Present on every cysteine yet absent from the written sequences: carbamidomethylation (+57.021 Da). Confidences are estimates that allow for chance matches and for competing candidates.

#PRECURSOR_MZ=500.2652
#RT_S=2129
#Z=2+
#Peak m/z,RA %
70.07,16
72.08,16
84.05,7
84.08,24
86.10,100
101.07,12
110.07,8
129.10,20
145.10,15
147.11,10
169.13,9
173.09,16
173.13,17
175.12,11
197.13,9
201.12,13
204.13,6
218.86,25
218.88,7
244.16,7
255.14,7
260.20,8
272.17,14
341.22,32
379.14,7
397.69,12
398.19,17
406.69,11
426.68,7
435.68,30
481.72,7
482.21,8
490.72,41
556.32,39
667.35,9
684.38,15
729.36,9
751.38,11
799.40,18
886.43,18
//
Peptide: ISDQGGGIPR
Est. probability: 99%
PTMs: none | Monoisotopic mass: 998.5145 Da | Precursor error: +1.3 ppm | Bonds covered: 6 of 9 | Source protein: [Pyruvate dehydrogenase (acetyl-transferring)] kinase, mitochondrial (Pdk, P91622) | Protein positions: 292-301 | Species: Drosophila melanogaster | Precursor neutral mass: 998.516 Da
Ions assigned: 70.07 (immonium P), 84.05 (immonium Q-NH3), 86.10 (immonium L/I), 101.07 (immonium Q), 173.13 (a2), 175.12 (y1), 201.12 (b2), 255.14 (y2-NH3), 272.17 (y2), 556.32 (y6), 667.35 (y7-NH3), 684.38 (y7), 799.40 (y8), 886.43 (y9)

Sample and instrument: Origin (species): Drosophila melanogaster. Digestion was done with trypsin. Spectra were acquired by HCD fragmentation; the instrument was Q Exactive HF.